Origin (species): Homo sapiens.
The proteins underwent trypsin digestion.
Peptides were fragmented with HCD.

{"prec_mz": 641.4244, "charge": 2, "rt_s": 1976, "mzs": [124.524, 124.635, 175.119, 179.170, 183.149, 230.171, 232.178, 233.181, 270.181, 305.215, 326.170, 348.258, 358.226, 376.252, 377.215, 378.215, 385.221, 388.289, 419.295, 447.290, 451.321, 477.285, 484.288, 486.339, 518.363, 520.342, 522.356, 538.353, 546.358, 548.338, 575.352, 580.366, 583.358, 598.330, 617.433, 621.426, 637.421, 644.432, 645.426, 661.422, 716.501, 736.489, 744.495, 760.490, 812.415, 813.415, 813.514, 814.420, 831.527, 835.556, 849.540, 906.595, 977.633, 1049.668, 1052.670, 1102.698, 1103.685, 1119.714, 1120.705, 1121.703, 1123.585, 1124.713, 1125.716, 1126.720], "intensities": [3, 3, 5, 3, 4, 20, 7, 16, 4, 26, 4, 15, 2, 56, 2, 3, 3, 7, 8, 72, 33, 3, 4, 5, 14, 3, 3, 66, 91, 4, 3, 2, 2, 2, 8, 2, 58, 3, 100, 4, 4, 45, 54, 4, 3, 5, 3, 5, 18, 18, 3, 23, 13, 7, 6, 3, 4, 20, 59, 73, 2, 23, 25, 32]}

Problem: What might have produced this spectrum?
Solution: [TMTpro]-AAVVVSK[TMTpro] 0.99

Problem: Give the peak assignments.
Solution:
270.18,int. AVV
305.22,tag ion
348.26,a1
376.25,b1
419.30,a2
447.29,b2
451.32,y1
518.36,a3
520.34,y2-H2O
538.35,y2
546.36,b3
617.43,a4
637.42,y3
645.43,b4
716.50,a5
736.49,y4
744.50,b5
813.51,b6-H2O
831.53,b6
835.56,y5
906.60,y6

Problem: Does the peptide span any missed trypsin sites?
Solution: Missed sites: 0.

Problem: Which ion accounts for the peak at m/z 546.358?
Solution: The ion b3 accounts for m/z 546.358: the first 3 residues (AAV), charge 1+.

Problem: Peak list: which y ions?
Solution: y1, y2, y3, y4, y5 and y6.